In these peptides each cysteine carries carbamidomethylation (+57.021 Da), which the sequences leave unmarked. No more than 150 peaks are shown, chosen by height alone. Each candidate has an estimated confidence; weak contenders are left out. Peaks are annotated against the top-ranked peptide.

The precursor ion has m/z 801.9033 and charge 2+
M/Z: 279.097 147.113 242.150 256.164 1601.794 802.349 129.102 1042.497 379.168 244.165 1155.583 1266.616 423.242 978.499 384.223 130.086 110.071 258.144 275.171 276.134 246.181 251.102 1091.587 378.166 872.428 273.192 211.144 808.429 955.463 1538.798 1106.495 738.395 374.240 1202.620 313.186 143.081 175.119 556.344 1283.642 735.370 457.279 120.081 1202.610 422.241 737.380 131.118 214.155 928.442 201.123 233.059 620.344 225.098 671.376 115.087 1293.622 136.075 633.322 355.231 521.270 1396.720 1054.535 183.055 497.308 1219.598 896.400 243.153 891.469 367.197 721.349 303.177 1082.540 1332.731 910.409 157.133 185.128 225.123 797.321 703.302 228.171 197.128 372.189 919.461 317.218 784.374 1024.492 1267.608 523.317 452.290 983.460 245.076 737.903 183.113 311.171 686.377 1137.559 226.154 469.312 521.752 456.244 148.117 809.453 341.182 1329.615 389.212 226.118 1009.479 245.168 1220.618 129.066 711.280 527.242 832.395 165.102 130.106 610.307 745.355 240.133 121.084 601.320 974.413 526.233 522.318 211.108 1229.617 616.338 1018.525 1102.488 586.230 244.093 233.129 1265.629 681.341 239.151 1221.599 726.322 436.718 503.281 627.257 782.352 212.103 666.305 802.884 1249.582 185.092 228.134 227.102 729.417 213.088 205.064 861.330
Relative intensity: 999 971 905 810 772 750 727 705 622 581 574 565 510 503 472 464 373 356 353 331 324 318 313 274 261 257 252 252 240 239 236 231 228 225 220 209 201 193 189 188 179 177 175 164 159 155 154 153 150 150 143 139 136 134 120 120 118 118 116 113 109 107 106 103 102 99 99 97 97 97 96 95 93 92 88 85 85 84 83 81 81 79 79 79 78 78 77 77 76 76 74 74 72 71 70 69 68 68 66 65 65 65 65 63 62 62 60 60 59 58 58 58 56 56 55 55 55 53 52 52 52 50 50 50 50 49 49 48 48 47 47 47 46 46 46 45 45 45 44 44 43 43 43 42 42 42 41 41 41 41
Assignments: imm(H) (110.071); a2 (115.087); y1-H2O (129.102); y1-NH3 (130.086); y1-H2O M+1 (130.106); b2 (143.081); y1 (147.113); y1 M+1 (148.117); int(GAV) (228.134); a3 (228.171); y2 (246.181); b3 (256.164); int(AIQ) (313.186); y3 (317.218); int(IQL) (355.231); b4-NH3 (367.197); y4 (374.240); b4 (384.223); y8++ (436.718); y5-CH4SO (457.279); a5 (469.312); b5 (497.308); y5 (521.270); y6-CH4SO (556.344); y6 (620.344); y7-CH4SO (671.376); y7 (735.370); y8-CH4SO (808.429); y8 (872.428); b9-CH4SO (919.461); a9 (955.463); b9 (983.460); b10-CH4SO (1018.525); y10-CH4SO (1042.497); y10 (1106.495); y11-CH4SO (1155.583); y12-CH4SO (1283.642); b13-CH4SO (1293.622); y13-CH4SO (1396.720)
Top candidate: AAIQLSM(ox)HDVM(ox)GAVK, 0.99
Mods: oxidation on M7 and oxidation on M11; Calculated mass: 1601.7905 Da; Error: +0.9 ppm; Bonds covered: 12 of 14; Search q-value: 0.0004; Precursor neutral mass: 1601.792 Da; Order not fixed by the main ion series: S6-M7

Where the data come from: The study's record names Spodoptera frugiperda and Trichoplusia ni. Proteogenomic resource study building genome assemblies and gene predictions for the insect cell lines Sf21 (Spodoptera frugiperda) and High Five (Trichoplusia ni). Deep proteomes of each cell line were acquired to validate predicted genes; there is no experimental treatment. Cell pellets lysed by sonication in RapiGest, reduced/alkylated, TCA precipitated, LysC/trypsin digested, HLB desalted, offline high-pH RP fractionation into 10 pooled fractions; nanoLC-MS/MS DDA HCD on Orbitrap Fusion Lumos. Recorded for this sample: strain: Sf21; material: cells; extract: tryptic peptides, high pH reversed-phase prefractionated; method: MaxQuant Andromeda peak list, HCD FTMS. Protease for the digest: trypsin. Multiply charged fragments may be listed at their singly charged m/z, since the data were charge-deconvoluted.